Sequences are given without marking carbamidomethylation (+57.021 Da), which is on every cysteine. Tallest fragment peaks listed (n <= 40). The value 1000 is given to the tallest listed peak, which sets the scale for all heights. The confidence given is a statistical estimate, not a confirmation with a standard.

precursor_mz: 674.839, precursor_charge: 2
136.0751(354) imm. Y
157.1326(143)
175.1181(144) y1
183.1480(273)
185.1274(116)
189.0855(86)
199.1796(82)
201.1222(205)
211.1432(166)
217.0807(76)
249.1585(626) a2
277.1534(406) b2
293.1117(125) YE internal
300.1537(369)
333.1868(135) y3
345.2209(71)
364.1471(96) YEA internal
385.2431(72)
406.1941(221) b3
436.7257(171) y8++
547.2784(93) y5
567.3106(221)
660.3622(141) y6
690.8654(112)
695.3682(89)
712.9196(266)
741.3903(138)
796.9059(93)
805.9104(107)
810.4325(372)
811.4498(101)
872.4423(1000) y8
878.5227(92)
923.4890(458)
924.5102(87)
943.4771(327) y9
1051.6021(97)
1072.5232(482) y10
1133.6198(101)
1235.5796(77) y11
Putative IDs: {"IYEAPDIVDASR": "99%"}
Monoisotopic mass: 1347.6670 Da
Intensity explained: 52%
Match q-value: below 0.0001
Source protein: Nucleoporin SEH1 (npp-18, O45933)
Species: Caenorhabditis elegans
Observed mass: 1347.663 Da
Order not fixed by the main ion series: P5-D6, V8-D9, A10-S11

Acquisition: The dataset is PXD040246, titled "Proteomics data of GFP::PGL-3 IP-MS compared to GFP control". The sample was obtained from Caenorhabditis elegans. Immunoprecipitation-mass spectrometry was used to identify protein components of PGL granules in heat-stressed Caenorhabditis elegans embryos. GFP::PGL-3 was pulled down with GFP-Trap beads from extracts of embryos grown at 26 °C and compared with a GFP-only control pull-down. Conditions of this sample: material: embryos; treatment: heat stress (26 °C); extract: GFP-Trap immunoprecipitation. The proteins were cleaved with trypsin. MS instrument: Orbitrap Exploris 480 | fragmentation: HCD.